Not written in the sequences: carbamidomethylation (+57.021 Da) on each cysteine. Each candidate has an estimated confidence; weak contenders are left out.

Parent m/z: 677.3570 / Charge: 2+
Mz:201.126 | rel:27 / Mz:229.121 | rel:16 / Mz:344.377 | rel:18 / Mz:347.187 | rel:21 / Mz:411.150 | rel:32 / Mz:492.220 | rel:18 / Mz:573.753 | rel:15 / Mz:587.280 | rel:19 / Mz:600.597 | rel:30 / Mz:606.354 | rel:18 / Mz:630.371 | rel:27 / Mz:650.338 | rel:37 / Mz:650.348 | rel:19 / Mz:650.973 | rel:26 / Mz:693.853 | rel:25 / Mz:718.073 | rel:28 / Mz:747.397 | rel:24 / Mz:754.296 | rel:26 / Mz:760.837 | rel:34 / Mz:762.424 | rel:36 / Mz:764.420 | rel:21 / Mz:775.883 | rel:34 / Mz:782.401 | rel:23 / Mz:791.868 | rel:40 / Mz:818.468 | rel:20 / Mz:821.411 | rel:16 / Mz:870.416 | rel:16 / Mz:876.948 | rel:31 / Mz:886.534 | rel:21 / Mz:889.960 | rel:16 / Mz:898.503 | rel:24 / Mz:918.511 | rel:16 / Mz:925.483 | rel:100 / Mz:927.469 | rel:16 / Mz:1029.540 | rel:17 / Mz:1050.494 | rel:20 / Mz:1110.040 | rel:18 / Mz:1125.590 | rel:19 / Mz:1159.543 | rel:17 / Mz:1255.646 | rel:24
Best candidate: VESLYILTMER, good
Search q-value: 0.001 | From protein: PPM-type phosphatase domain-containing protein (NEF87_002803, A0ABY6HT39) | Protein positions: 161-171 | Species: Candidatus Lokiarchaeum | Observed mass: 1352.699 Da
Annotation: a2 201.126, b2 229.121, y6 762.424, b7 818.468, y7 925.483, y9 1125.590

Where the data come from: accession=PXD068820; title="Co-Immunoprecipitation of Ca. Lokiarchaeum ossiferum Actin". Source species: Candidatus Lokiarchaeum ossiferum. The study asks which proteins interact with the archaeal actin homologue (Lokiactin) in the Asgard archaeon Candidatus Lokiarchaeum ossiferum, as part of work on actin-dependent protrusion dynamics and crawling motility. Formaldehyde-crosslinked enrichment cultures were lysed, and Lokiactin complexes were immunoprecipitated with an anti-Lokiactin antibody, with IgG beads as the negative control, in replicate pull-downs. Cleaved with trypsin. Acquisition was done on timsTOF HT.